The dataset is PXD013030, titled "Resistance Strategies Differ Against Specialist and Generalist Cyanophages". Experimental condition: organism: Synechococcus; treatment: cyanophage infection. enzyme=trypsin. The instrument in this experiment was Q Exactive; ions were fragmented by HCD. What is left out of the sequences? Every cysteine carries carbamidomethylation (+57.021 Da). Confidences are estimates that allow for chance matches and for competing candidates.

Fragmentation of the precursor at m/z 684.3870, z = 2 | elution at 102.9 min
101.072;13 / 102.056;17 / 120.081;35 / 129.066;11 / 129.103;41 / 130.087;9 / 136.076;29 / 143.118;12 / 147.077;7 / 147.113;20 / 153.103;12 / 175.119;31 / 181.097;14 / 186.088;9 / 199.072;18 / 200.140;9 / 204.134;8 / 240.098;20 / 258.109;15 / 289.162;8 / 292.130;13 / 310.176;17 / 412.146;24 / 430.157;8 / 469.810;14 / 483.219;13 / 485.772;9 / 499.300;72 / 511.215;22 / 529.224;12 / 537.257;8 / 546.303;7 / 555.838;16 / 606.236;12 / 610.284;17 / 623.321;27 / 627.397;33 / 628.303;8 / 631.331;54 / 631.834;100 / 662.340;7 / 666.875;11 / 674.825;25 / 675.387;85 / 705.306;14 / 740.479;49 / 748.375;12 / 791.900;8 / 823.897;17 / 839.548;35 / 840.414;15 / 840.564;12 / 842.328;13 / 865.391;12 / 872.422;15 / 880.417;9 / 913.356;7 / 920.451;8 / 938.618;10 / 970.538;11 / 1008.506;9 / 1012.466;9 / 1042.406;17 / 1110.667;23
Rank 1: EQGDVVLKPLGGR
Posterior probability: 99%
Other candidates: -
PTMs: none
Elemental formula: C59H102N18O19
Calculated monoisotopic mass: 1366.7569 Da
Explained intensity: 42%
Observed mass: 1366.759 Da
Stretches of unproven order: E1-Q2, G3-D4, P9-L10
Assignments: 101.072 Imm-Q; 102.056 a1; 175.119 y1; 186.088 internal QG; 240.098 b2-H2O; 258.109 b2; 289.162 y3; 412.146 b4-H2O; 430.157 b4; 469.810 y9++; 499.300 y5; 511.215 b5-H2O; 529.224 b5; 555.838 y11++; 610.284 b6-H2O; 627.397 y6; 675.387 prec-H2O++; 740.479 y7; 839.548 y8; 938.618 y9; 1110.667 y11